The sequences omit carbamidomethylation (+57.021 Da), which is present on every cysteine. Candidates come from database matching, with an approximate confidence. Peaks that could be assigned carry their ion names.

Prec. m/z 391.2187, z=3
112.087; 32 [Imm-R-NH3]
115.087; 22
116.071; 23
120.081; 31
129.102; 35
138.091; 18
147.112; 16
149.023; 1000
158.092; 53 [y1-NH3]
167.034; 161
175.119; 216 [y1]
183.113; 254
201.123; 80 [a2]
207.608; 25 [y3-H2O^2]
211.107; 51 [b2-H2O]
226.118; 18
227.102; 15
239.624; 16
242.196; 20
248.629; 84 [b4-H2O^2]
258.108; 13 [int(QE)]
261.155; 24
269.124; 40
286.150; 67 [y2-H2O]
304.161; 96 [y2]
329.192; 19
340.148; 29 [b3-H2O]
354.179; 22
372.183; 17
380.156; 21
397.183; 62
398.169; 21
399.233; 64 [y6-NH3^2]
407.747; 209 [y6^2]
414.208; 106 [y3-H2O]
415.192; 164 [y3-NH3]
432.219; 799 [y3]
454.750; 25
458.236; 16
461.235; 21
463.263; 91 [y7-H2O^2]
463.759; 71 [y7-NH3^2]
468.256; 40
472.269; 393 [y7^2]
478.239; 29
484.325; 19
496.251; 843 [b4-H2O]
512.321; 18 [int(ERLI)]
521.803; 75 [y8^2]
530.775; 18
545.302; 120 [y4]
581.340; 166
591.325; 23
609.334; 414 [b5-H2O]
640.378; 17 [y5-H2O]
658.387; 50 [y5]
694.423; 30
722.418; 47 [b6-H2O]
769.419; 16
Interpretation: EVERLIQER
Posterior probability: 0.99
Alternatives: none in contention
Mods: none
Molecular formula: C49H86N16O17
Calculated mass: 1170.6357 Da
Cleavages seen: 8 of 8

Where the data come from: The origin of the sample is Homo sapiens. Digestion enzyme: trypsin. The peptide ions were fragmented by HCD.